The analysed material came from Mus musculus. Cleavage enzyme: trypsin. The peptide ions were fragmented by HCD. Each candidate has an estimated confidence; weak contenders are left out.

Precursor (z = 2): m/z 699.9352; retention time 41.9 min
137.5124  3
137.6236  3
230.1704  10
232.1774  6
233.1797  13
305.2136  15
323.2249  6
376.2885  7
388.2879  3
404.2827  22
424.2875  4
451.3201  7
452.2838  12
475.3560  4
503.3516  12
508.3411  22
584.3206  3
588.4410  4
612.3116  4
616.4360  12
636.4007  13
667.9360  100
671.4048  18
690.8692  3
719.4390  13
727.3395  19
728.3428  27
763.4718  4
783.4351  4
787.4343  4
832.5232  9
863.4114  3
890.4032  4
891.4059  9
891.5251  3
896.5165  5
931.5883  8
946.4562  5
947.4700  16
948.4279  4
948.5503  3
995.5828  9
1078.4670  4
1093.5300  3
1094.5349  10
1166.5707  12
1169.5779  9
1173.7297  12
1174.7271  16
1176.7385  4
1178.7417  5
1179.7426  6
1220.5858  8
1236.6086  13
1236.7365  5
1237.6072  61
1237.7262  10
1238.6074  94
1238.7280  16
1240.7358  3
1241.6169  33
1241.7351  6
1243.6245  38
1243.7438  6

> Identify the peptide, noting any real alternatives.
  (tmtpro)-VVIM(ox)GAGK(tmtpro), confident

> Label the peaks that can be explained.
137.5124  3 ?
137.6236  3 ?
230.1704  10 ?
232.1774  6 ?
233.1797  13 ?
305.2136  15 cleaved tag
323.2249  6 ?
376.2885  7 a1
388.2879  3 ?
404.2827  22 b1
424.2875  4 ?
451.3201  7 y1
452.2838  12 ?
475.3560  4 a2
503.3516  12 b2
508.3411  22 y2
584.3206  3 ?
588.4410  4 a3
612.3116  4 ?
616.4360  12 b3
636.4007  13 y4
667.9360  100 p-CH4SO++
671.4048  18 ?
690.8692  3 ?
719.4390  13 y5-CH4SO
727.3395  19 ?
728.3428  27 ?
763.4718  4 b4
783.4351  4 y5
787.4343  4 ?
832.5232  9 y6-CH4SO
863.4114  3 ?
890.4032  4 ?
891.4059  9 ?
891.5251  3 b6
896.5165  5 y6
931.5883  8 y7-CH4SO
946.4562  5 ?
947.4700  16 ?
948.4279  4 ?
948.5503  3 b7
995.5828  9 y7
1078.4670  4 ?
1093.5300  3 ?
1094.5349  10 ?
1166.5707  12 ?
1169.5779  9 ?
1173.7297  12 ?
1174.7271  16 ?
1176.7385  4 ?
1178.7417  5 ?
1179.7426  6 ?
1220.5858  8 ?
1236.6086  13 ?
1236.7365  5 ?
1237.6072  61 ?
1237.7262  10 ?
1238.6074  94 ?
1238.7280  16 ?
1240.7358  3 ?
1241.6169  33 ?
1241.7351  6 ?
1243.6245  38 ?
1243.7438  6 ?

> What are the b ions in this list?
b1, b2, b3, b4, b6 and b7.

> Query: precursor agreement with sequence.
-0.2 ppm, based on a calculated m/z of 699.9354.

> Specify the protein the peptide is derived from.
Neutral alpha-glucosidase AB (Ganab, Q8BHN3), residues 892 to 899.

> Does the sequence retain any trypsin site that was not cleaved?
Missed sites: 0.